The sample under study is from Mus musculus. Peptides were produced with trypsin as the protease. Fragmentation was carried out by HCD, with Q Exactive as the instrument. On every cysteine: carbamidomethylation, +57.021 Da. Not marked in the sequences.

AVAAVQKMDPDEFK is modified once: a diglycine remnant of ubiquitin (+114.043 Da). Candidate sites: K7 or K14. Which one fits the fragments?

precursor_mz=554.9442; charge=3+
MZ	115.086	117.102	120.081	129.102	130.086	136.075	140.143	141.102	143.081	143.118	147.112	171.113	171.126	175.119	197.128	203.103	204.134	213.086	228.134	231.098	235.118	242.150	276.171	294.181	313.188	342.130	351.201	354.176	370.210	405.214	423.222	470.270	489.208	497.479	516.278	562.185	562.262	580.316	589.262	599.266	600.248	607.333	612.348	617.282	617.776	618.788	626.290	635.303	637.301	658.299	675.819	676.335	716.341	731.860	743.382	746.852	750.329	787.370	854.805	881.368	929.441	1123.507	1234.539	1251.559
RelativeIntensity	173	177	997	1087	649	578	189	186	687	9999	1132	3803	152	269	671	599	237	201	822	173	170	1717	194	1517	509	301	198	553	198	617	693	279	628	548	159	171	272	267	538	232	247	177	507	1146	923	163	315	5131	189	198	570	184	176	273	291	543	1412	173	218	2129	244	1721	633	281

With the modification on K7 there is a fit to y2+ at 294.181, y5+ at 635.303 and y7+ at 881.368; with it on K14 there is not. The site is K7, that is, AVAAVQK[+114.0429]MDPDEFK.

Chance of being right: 0.99
Ions assigned: 147.112 [y1+ +K], 294.181 [y2+ +F], 423.222 [y3+ +E], 635.303 [y5+ +PD], 750.329 [y6+ +D], 881.368 [y7+ +M], 1123.507 [y8+ +K[+114.0429]], 562.262 [y8++], 1251.559 [y9+ +Q], 626.290 [y9++], 675.819 [y10++ +V], 746.852 [y12++ +AA], 171.113 [b2+ +AV], 242.150 [b3+ +A], 313.188 [b4+ +A], 129.102 [y1-H2O+], 130.086 [y1-NH3+], 276.171 [y2-H2O+], 405.214 [y3-H2O+], 1234.539 [y9-NH3+], 617.776 [y9-NH3++], 143.118 [a2+], 115.086 [internal AA-CO], 143.081 [internal AA], 213.086 [internal DP], 228.134 [internal VQ], 342.130 [internal PDE], 370.210 [internal AAVQ], 470.270 [internal VQK[+114.0429]], 120.081 [immonium F]